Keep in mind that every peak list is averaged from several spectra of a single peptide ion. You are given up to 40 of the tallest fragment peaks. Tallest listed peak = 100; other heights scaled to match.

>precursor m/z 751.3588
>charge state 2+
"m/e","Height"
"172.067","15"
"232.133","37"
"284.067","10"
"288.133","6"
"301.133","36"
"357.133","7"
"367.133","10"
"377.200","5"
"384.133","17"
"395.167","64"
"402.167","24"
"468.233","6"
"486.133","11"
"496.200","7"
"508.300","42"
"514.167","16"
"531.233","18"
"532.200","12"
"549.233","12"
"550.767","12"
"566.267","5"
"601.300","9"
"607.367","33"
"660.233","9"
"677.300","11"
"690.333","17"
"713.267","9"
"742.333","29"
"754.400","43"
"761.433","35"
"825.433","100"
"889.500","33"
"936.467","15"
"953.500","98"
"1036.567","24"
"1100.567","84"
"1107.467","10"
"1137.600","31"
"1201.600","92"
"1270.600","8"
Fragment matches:
232.133  y2
508.300  y4
607.367  y5
754.400  y6
825.433  y7
953.500  y8
1100.567  y9
550.767  y9²⁺
1201.600  y10
601.300  y10²⁺
172.067  b2
402.167  b4
549.233  b5
677.300  b6
1270.600  b11
377.200  y3-H2O
761.433  y7-CH4SO
889.500  y8-CH4SO
936.467  y8-NH3
1036.567  y9-CH4SO
531.233  b5-H2O
532.200  b5-NH3
742.333  parent-H2O²⁺
Putative peptide: NGETFQAM[Oxidation]VLYGR, probability 99%
Formula: C65H100N18O21S
Calculated mass: 1500.7031 Da
Explained intensity: 75%
Cleavages seen: 9 of 12

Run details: Organism: Rattus norvegicus. Fragmentation by CID.